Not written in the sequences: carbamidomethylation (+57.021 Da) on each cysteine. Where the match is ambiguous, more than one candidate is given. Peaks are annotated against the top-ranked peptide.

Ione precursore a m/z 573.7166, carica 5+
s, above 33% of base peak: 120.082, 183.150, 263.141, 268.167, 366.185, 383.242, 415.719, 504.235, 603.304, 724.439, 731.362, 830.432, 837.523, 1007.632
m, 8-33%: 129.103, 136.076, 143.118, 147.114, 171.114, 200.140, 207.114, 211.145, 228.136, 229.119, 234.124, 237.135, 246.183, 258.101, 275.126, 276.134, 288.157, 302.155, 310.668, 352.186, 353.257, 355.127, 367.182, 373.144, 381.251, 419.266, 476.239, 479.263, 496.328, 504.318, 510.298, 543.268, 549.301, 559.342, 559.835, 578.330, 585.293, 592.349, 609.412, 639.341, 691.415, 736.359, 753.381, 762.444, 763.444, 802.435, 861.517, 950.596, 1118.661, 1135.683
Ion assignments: b7+ 731.36; b7++ 366.19; immonium F 120.08; b5+ 504.24; y6+ 724.44; b6+ 603.30; y7+ 837.52; b8+ 830.43; y9+ 1007.63; y3+ 383.24; int PI-CO 183.15; int PIG 268.17; b8++ 415.72; int AV-CO 143.12; y5+ 609.41; b2+ 275.13; b6++ 302.16; y4+ 496.33; int HV 237.14; int PIGLE 510.30; int AV 171.11; y10-NH3++ 559.84; int PIGLEE 639.34; y10-NH3+ 1118.66; int DLIH 479.26; y1+ 147.11; y2+ 246.18; int VQ 228.14; int PI 211.15; int PIGL 381.25; y10+ 1135.68; a8+ 802.44; b6-H2O+ 585.29; y1-H2O+ 129.10; y10-H2O++ 559.34; y9++ 504.32; int FQ 276.13; y7++ 419.27; a5+ 476.24; b11++ 549.30; int ID 229.12; int VQ-CO 200.14
Sequences that fit:
- HHSAAVQVPIGLEENFQGLIDLIHVK - firm
Precursor mass error: +4.2 ppm | Neutral mass: 2863.547 Da | Residues the ladder does not order: S3-A5, P9-G11, L12-F16, G18-L19

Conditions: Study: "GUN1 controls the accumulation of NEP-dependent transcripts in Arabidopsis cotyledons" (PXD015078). Sample species: Arabidopsis thaliana. Soluble proteins from ground 6 DAS seedlings in HEPES buffer, short SDS-PAGE, in-gel trypsin digestion; nanoLC on a 40 cm C18 column, 60 min gradient, Q Exactive HF DDA (top 30). Recorded for this sample: strain: Col-0; genotype: wild type; material: seedlings (cotyledons); treatment: lincomycin; time: 6 days after sowing; extract: soluble protein fraction. Enzyme: trypsin.